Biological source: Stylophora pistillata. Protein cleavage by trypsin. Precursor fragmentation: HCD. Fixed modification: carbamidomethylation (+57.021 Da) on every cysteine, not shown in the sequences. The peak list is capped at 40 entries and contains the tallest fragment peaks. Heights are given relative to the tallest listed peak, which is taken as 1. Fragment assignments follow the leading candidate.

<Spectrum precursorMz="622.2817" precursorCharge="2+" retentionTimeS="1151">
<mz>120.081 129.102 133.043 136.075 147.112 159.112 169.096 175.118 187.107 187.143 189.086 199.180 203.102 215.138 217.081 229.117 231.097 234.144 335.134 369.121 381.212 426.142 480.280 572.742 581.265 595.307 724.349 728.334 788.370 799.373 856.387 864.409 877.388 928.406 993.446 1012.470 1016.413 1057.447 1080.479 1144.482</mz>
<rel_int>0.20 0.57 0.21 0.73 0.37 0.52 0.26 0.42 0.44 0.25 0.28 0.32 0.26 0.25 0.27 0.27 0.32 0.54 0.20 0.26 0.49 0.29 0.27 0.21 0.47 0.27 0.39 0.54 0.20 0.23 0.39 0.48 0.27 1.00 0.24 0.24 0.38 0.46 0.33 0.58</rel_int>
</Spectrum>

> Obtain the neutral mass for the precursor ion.
Neutral mass: 1242.549 Da; formula: (m/z − 1.00728) × 2.

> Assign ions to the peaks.
120.08 (F immonium); 129.10 (y1-18); 147.11 (y1); 159.11 (a2); 169.10 (b2-18); 187.11 (b2); 189.09 (int SE-28); 217.08 (int SE); 234.14 (y2); 381.21 (y3); 480.28 (y4); 572.74 (y10^2); 595.31 (y5); 724.35 (y6); 864.41 (y8-64); 928.41 (y8); 993.45 (y9-64); 1057.45 (y9); 1080.48 (y10-64); 1144.48 (y10)

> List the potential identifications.
VSEGM[Oxidation]EDVFSK, 99%